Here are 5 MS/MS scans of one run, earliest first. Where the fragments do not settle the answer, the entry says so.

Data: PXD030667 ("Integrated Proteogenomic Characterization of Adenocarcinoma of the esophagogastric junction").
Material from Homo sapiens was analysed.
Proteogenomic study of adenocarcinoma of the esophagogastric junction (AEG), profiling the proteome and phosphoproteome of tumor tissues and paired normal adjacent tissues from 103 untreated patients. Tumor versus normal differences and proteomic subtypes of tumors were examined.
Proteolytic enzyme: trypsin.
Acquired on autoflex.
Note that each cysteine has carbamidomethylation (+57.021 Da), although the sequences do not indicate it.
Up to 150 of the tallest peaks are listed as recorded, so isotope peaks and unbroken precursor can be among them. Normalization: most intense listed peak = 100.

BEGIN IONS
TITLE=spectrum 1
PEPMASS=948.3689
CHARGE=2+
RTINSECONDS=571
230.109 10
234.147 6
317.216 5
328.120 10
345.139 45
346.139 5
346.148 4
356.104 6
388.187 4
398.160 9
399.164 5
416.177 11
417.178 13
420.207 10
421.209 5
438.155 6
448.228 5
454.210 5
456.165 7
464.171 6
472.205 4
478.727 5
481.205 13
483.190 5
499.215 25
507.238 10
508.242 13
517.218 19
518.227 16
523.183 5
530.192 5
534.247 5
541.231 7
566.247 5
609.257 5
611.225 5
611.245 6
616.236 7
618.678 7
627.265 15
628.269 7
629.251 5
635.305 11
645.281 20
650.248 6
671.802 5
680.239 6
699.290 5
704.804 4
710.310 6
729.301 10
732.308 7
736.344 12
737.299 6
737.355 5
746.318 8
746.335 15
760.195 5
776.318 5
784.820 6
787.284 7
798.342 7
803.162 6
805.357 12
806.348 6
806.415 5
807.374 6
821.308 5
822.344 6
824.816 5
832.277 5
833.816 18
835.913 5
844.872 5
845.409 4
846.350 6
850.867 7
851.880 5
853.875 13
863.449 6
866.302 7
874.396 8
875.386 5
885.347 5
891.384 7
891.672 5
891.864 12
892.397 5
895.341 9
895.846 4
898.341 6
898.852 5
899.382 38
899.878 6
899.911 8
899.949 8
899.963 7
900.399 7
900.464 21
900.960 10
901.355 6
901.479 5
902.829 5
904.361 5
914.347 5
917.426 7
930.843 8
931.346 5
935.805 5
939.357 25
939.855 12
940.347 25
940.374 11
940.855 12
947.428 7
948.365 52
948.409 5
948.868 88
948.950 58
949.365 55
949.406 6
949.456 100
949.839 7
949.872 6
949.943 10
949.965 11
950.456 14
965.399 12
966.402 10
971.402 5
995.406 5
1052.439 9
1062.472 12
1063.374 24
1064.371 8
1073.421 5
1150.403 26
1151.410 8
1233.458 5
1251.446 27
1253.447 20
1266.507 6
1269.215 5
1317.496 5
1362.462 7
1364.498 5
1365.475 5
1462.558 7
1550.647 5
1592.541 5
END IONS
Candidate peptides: {"TQDATQTSCS[+79.9663]TQSDASK": 0.90, "TQDATQTSCST[+79.9663]QSDASK": 0.05}
Calculated mass: 1894.7252 Da
Bond coverage: 12 of 16
Species: Homo sapiens
Order taken from the database: T1-Q2, C9-S10, D14-A15, S16-K17
Peak identities, taking the likeliest candidate: 230.109 b2, 234.147 y2, 345.139 b3, 346.139 b3 iso1, 398.160 b4-H2O, 399.164 b4-H2O iso1, 416.177 b4, 420.207 y4, 421.209 y4 iso1, 499.215 b5-H2O, 507.238 y5, 517.218 b5, 523.183 y9-H2O++, 627.265 b6-H2O, 628.269 b6-H2O iso1, 635.305 y6, 645.281 b6, 729.301 b7-NH3, 736.344 y7, 746.335 b7, 784.820 y15-H3PO4++, 805.357 y8-H3PO4, 824.816 y15-H2O++, 833.816 y15++, 899.382 p-H3PO4++, 899.878 p-H3PO4++ iso1, 939.357 p-H2O++, 939.855 p-H2O++ iso1, 948.365 p++, 948.868 p++ iso1, 949.365 p++ iso2, 965.399 y9-H3PO4, 966.402 y9-H3PO4 iso1, 1052.439 y10-H3PO4, 1063.374 y9, 1064.371 y9 iso1, 1150.403 y10, 1151.410 y10 iso1, 1233.458 y11-H2O, 1251.446 y11, 1362.462 y12-NH3, 1462.558 y13-H2O

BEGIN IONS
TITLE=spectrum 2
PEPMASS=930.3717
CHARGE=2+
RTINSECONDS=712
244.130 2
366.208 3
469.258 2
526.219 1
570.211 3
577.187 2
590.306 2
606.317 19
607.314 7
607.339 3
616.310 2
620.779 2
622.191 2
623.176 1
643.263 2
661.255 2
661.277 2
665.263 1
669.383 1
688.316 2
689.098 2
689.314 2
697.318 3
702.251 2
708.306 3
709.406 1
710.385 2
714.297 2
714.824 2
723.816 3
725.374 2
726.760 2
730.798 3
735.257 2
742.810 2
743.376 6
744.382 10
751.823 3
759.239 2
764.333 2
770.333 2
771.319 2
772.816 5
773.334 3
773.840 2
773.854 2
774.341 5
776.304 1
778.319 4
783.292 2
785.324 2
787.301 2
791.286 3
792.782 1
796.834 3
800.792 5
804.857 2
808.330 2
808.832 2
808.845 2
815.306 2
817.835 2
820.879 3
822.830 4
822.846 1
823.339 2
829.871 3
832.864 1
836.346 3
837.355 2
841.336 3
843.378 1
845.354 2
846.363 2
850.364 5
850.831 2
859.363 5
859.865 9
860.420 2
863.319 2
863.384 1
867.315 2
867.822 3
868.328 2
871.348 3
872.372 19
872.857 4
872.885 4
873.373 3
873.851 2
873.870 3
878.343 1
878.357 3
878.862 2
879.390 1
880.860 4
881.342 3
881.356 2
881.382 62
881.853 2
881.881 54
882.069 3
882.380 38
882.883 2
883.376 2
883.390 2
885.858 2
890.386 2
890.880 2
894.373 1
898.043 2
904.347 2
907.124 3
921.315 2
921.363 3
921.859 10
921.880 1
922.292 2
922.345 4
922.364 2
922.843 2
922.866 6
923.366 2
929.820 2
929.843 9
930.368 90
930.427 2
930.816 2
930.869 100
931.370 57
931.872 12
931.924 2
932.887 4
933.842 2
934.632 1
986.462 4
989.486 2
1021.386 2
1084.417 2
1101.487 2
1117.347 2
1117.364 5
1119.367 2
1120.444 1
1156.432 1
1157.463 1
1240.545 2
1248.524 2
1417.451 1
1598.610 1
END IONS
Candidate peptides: {"TDTS[+79.9663]HHDQDHPTFNK": 0.50, "T[+79.9663]DTSHHDQDHPTFNK": 0.35, "TDT[+79.9663]SHHDQDHPTFNK": 0.15}
Species: Homo sapiens
Peak identities, taking the likeliest candidate: 244.130 y2-NH3, 606.317 y5, 622.191 b5, 661.277 b6-H3PO4, 688.316 y11++, 725.374 y6-H2O, 726.760 b12++, 743.376 y6, 759.239 b6, 773.334 y13-H3PO4++, 773.840 y13-H3PO4++ iso1, 776.304 b7-H3PO4, 791.286 b13-H2O++, 808.330 b14-H3PO4++, 808.832 b14-H3PO4++ iso1, 871.348 y14-NH3++, 881.382 p-H3PO4++, 881.881 p-H3PO4++ iso1, 882.380 p-H3PO4++ iso2, 882.883 p-H3PO4++ iso3, 904.347 b8-H3PO4, 921.363 p-H2O++, 921.859 p-NH3++, 930.368 p++, 930.869 p++ iso1, 931.370 p++ iso2, 931.872 p++ iso3, 986.462 y8, 1101.487 y9, 1117.364 b9, 1156.432 b10-H3PO4

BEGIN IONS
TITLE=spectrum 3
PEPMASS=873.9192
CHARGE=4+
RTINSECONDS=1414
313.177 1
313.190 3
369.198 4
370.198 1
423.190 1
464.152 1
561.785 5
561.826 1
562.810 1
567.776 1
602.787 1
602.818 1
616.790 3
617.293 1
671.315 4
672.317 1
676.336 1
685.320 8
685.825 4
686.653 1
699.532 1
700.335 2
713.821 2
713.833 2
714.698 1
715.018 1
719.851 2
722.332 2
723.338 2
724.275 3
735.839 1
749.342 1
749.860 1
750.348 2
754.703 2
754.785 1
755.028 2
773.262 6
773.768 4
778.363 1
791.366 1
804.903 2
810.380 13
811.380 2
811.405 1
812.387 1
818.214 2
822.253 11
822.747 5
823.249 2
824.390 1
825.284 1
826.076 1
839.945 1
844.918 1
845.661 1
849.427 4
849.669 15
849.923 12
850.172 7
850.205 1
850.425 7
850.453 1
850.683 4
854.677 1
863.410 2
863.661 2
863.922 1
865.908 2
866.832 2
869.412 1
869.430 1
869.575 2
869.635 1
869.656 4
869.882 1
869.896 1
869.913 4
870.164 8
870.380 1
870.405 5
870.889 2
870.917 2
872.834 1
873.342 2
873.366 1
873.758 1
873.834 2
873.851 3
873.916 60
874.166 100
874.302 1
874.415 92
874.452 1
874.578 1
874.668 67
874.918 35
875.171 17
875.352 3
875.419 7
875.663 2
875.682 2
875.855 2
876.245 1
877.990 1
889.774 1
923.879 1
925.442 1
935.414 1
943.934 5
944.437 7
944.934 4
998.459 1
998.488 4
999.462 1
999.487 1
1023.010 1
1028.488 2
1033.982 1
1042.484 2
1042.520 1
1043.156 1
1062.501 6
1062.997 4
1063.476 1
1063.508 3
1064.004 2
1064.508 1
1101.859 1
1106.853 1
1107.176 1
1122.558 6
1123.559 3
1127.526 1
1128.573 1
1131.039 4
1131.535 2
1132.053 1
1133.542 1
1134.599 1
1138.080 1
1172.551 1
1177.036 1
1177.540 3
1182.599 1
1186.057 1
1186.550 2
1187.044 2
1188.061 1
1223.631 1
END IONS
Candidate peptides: {"RRS[+79.9663]LEPAENVHGAGGGAFPASQTPSKPASADGHR": 0.90}
Calculated mass: 3491.6444 Da
Bond coverage: 13 of 33
Species: Homo sapiens
Order taken from the database: R1-E5, P6-V10, G14-A17, P19-A20, Q22-T23, P24-K26, P27-D31, G32-H33
Peak identities: 369.198 y3, 370.198 y3 iso1, 561.785 y11++, 616.790 b10++, 617.293 b10++ iso1, 676.336 y13++, 685.320 b11++, 685.825 b11++ iso1, 713.833 b12++, 719.851 y14++, 722.332 b5, 723.338 b5 iso1, 749.342 b13++, 810.380 y8, 811.380 y8 iso1, 812.387 y8 iso2, 849.427 p-H3PO4++++, 869.412 p-H2O++++, 869.656 p-NH3++++, 869.913 p-NH3++++ iso1, 870.164 p-NH3++++ iso2, 870.405 b17++, 873.916 p++++, 874.166 p++++ iso1, 874.415 p++++ iso2, 874.668 p++++ iso3, 935.414 b18-NH3++, 943.934 b18++, 944.437 b18++ iso1, 944.934 b18++ iso2, 998.488 y21++, 1062.501 y23++, 1062.997 y23++ iso1, 1106.853 b33+++, 1122.558 y11, 1123.559 y11 iso1, 1131.039 y24++, 1131.535 y24++ iso1, 1134.599 b10-H3PO4, 1177.036 b23-H2O++, 1177.540 b23-NH3++, 1186.057 b23++, 1186.550 b23++ iso1, 1187.044 b23++ iso2

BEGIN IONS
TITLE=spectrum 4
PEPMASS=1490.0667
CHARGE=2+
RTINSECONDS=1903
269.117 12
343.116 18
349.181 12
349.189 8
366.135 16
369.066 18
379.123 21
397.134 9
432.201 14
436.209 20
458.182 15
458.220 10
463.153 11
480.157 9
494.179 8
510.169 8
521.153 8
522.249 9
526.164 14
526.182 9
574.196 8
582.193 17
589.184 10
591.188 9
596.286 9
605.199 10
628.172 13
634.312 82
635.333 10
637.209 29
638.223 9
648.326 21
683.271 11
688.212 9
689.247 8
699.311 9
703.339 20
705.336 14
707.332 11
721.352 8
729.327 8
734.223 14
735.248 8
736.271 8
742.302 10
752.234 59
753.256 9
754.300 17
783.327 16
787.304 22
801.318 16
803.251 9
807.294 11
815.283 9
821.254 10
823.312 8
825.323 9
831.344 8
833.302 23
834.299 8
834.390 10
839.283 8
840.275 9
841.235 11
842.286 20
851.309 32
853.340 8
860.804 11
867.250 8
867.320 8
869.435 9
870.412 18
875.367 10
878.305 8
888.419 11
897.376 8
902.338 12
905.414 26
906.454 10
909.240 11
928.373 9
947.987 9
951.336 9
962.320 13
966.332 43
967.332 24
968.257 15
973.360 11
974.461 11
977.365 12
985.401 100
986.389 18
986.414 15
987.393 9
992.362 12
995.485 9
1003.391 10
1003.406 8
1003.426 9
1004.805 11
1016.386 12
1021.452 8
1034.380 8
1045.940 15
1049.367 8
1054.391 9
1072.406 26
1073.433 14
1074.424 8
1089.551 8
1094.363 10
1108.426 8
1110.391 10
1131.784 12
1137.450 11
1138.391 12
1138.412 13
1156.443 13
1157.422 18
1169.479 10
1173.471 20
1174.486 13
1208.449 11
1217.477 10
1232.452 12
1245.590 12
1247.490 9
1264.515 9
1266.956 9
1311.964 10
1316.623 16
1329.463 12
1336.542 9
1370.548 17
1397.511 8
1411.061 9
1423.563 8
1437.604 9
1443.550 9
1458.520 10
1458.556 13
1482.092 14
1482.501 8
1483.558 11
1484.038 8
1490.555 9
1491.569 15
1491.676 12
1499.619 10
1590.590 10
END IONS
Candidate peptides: {"SGSM[+15.9949]EEDVDTSPGGDYYTSPSS[+79.9663]PTSSSR": 0.85, "SGSM[+15.9949]EEDVDTSPGGDYYTS[+79.9663]PSSPTSSSR": 0.10}
Calculated mass: 2978.1285 Da
Bond coverage: 14 of 27
Species: Homo sapiens
Order taken from the database: S1-M4, T10-D15, P20-S21, P23-T24, S26-R28
Peak identities, taking the likeliest candidate: 349.181 y3, 379.123 b4, 436.209 y4, 521.153 internal M[+15.9949]EED, 634.312 y6, 637.209 b6, 703.339 y7-H3PO4, 734.223 b7-H2O, 752.234 b7, 787.304 b8-CH4SO, 801.318 y7, 823.312 a8, 833.302 b8-H2O, 834.299 b8-H2O iso1, 851.309 b8, 902.338 b9-CH4SO, 966.332 b9, 967.332 b9 iso1, 974.461 y10-H3PO4, 985.401 y9, 1049.367 b10-H2O, 1072.406 y10, 1156.443 y11-NH3, 1173.471 y11, 1336.542 y12, 1499.619 y13

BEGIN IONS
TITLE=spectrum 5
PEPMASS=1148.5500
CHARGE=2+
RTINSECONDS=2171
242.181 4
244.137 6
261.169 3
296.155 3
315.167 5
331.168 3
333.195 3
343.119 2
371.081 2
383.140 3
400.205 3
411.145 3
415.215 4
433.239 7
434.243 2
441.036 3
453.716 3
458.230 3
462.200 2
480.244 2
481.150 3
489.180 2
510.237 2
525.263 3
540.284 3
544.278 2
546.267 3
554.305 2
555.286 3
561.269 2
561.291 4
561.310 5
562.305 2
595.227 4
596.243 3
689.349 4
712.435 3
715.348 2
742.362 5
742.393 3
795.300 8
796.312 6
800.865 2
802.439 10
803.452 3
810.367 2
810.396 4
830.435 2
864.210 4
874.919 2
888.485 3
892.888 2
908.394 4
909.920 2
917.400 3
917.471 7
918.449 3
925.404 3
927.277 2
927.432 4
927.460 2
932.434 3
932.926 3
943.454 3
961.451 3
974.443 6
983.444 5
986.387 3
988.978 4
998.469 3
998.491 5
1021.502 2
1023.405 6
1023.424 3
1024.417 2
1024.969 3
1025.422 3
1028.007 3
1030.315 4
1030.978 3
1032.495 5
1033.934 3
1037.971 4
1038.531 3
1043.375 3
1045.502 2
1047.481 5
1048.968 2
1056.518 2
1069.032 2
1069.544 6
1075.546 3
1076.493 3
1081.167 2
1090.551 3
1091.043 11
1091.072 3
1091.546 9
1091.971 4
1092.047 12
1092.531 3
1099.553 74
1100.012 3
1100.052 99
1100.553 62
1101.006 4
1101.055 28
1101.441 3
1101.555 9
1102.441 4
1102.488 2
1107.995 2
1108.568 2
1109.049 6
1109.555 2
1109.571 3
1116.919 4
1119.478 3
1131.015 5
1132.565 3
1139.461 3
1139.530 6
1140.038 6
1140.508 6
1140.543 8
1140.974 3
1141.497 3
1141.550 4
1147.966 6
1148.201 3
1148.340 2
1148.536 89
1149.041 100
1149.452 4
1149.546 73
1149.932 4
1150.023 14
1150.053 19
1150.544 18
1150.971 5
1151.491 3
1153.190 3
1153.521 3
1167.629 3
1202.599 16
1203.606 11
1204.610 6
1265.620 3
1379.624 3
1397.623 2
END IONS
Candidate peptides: {"RSSS[+79.9663]PAELDLKDDLQQTQGK": 0.75, "RSS[+79.9663]SPAELDLKDDLQQTQGK": 0.15, "RS[+79.9663]SSPAELDLKDDLQQTQGK": 0.05}
Species: Homo sapiens
Peak identities, taking the likeliest candidate: 244.137 b2, 315.167 y3-NH3, 331.168 b3, 433.239 y4, 434.243 y4 iso1, 481.150 b4-NH3, 544.278 y5-NH3, 561.291 y5, 595.227 b5, 689.349 y6, 742.393 y13-H2O++, 795.300 b7, 802.439 y7, 810.396 b8-H3PO4, 908.394 b8, 917.471 y8, 932.434 b16++, 974.443 b17-NH3++, 983.444 y17++, 1021.502 y19-H3PO4++, 1023.405 b9, 1024.417 b9 iso1, 1032.495 y9, 1037.971 b18-H2O++, 1038.531 b10-H3PO4, 1099.553 p-H3PO4++, 1100.052 p-H3PO4++ iso1, 1100.553 p-H3PO4++ iso2, 1101.055 p-H3PO4++ iso3, 1119.478 b10-NH3, 1139.530 p-H2O++, 1140.038 p-H2O++ iso1, 1140.543 p-H2O++ iso2, 1148.536 p++, 1149.041 p++ iso1, 1149.546 p++ iso2, 1150.053 p++ iso3, 1379.624 b12